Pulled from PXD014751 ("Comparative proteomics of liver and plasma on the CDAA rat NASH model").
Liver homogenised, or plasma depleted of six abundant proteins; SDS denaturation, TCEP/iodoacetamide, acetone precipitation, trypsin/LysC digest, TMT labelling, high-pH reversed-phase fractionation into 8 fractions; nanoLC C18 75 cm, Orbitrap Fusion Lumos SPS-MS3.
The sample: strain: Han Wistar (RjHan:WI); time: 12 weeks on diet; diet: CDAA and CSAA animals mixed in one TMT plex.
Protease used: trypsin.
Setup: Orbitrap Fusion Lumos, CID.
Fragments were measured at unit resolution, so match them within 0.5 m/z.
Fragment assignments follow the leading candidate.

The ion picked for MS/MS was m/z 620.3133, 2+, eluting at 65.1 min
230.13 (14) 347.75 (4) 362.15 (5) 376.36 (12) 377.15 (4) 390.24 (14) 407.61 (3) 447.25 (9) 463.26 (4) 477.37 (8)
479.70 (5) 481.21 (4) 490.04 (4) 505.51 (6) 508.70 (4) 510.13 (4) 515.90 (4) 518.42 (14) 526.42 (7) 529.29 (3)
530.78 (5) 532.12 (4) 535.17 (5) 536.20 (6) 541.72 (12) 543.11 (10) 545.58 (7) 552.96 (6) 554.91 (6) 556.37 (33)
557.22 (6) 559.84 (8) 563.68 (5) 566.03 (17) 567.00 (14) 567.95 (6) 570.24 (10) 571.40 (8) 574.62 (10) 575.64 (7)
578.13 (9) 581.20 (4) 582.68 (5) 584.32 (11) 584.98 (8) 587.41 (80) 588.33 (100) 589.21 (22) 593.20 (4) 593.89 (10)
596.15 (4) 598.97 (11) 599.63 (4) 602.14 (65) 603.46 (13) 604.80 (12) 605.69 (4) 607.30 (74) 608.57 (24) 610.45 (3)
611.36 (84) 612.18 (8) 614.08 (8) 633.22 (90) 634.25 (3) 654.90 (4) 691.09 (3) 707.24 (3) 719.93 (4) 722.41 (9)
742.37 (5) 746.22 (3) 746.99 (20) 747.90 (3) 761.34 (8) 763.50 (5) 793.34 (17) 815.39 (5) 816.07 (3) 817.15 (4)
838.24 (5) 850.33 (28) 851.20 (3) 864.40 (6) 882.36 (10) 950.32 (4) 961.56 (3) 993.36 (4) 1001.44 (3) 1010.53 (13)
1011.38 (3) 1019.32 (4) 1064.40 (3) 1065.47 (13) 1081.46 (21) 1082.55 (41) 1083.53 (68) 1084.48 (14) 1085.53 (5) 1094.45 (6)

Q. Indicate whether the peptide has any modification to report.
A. Yes. To be listed: a TMT 6/10/11-plex tag on the N-terminus, carbamidomethylation on C1, carbamidomethylation on C5 and a TMT 6/10/11-plex tag on K7.

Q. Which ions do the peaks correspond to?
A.
376.36	y_1
607.30	y_3
722.41	y_4
850.33	y_6
390.24	b_1
518.42	b_3
633.22	b_4
864.40	b_6
362.15	a_1
447.25	y_2 or b_2
793.34	y_5 or b_5
611.36	prec-H2O²⁺
634.25	b_4 isotope
851.20	y_6 isotope

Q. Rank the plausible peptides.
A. {"[+229.1629]-C[+57.0215]GADC[+57.0215]AK[+229.1629]": "95%"}

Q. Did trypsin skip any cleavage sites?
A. No missed sites.

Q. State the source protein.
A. N-acetylneuraminate-9-phosphate synthase (Nans, A0A8I6GKW3), residues 46 to 52.

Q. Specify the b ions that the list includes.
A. b1, b3, b4 and b6.

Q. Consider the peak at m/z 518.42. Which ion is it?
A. It is b_3 at m/z 518.42: the first 3 residues (CGA), charge 1+.